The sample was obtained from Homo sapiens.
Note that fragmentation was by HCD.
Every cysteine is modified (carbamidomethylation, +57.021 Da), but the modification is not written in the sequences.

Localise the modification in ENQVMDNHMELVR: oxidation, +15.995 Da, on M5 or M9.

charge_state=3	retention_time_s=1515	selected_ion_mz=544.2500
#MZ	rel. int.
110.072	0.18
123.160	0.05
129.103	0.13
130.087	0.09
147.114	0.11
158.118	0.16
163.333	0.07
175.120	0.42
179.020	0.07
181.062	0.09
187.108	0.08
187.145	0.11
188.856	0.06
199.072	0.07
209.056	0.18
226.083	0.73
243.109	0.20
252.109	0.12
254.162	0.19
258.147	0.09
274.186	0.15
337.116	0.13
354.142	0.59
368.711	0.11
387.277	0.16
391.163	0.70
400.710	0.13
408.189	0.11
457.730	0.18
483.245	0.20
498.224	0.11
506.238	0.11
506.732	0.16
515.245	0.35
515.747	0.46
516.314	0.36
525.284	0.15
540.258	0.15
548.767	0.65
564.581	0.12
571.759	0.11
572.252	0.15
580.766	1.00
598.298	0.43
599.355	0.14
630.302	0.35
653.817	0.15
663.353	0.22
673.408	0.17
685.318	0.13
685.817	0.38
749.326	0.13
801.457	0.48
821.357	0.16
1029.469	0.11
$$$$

Site: M9. Peptide: ENQVMDNHM[Oxidation]ELVR. Supporting ion data: y7++ at 457.730, y8++ at 515.245 and y5 at 663.353. Fit: M9, not M5.

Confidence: secure
What each peak is: 110.072 (immonium H); 175.120 (y1); 226.083 (b2-H2O); 243.109 (internal NQ); 252.109 (internal NH); 274.186 (y2); 354.142 (b3-H2O); 368.711 (y6-CH4SO++); 387.277 (y3); 400.710 (y6++); 457.730 (y7++); 483.245 (y8-CH4SO++); 506.238 (y8-H2O++); 506.732 (y8-NH3++); 515.245 (y8++); 515.747 (y8++ M+1); 516.314 (y4); 548.767 (y9-CH4SO++); 571.759 (y9-H2O++); 572.252 (y9-NH3++); 580.766 (y9++); 598.298 (y10-CH4SO++); 599.355 (y5-CH4SO); 630.302 (y10++); 663.353 (y5); 685.318 (y11-H2O++); 685.817 (y11-NH3++)